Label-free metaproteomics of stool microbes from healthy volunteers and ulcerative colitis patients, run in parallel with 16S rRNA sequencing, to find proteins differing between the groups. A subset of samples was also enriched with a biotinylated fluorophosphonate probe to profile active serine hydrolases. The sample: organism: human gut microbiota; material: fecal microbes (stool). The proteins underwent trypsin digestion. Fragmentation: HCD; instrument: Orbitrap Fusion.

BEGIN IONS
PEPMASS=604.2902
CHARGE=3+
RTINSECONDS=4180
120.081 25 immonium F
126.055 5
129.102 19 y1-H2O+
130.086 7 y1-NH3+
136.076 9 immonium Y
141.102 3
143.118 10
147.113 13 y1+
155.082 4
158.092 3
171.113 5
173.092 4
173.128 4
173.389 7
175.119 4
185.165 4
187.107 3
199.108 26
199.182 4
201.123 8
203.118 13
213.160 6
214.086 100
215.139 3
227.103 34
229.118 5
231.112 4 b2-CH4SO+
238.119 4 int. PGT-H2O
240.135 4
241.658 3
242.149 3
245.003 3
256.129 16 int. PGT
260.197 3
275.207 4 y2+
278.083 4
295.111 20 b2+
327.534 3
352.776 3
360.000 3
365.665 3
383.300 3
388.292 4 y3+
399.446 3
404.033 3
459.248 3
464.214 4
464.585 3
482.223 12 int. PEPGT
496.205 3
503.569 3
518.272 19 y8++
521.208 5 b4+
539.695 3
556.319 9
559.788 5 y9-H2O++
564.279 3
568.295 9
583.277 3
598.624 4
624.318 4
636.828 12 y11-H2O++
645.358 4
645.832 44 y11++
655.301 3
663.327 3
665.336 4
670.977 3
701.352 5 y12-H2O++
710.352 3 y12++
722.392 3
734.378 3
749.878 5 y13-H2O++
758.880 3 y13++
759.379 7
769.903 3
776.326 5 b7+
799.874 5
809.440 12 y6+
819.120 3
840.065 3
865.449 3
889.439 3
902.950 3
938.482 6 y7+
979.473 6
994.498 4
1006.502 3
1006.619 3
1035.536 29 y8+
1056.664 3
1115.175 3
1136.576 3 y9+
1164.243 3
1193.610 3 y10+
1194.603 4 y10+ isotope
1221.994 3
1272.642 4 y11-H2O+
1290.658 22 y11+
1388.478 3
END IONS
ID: FM(ox)PEPGTPEYEELKK
Estimated confidence: confident, 99%
Could also be: nothing close
Elemental formula: C82H123N17O27S
Backbone bonds with an ion: 11 of 14
Residues whose order the peaks leave open: F1-M2, Y10-E12